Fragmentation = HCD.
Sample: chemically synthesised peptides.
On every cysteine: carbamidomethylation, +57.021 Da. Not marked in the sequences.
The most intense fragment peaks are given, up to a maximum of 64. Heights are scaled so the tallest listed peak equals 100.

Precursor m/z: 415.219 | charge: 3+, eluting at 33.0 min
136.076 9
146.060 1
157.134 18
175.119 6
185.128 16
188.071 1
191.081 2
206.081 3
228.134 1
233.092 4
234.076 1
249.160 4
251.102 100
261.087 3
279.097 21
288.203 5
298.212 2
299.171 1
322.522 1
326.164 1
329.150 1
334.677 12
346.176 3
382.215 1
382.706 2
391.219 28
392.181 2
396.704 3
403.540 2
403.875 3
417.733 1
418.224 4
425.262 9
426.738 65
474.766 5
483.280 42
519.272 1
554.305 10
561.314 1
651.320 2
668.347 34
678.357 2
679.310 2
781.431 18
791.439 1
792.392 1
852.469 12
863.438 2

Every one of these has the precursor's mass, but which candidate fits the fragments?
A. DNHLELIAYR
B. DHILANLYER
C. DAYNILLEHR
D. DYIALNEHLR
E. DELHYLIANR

DYIALNEHLR, candidate D. Per candidate, the matched b and y ions number 2 for A, 1 for B, 2 for C, 13 for D and 1 for E.

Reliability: near certain, 99%
Identified fragments:
251.102: a2
426.738: y7²⁺
483.280: y8²⁺
668.347: y5
391.219: y6²⁺
279.097: b2
781.431: y6
157.134: IA-CO internal
185.128: IA internal
852.469: y7
334.677: y5²⁺
554.305: y4
136.076: immonium Y
425.262: y3
175.119: y1
288.203: y2
474.766: y8-NH3²⁺
418.224: y7-NH3²⁺
261.087: b2-H2O
392.181: b3
651.320: y5-NH3
382.706: y6-NH3²⁺
298.212: IAL internal
299.171: ALN internal
228.134: LN internal
417.733: y7-H2O²⁺
326.164: y5-NH3²⁺
382.215: y6-H2O²⁺
322.522: y8³⁺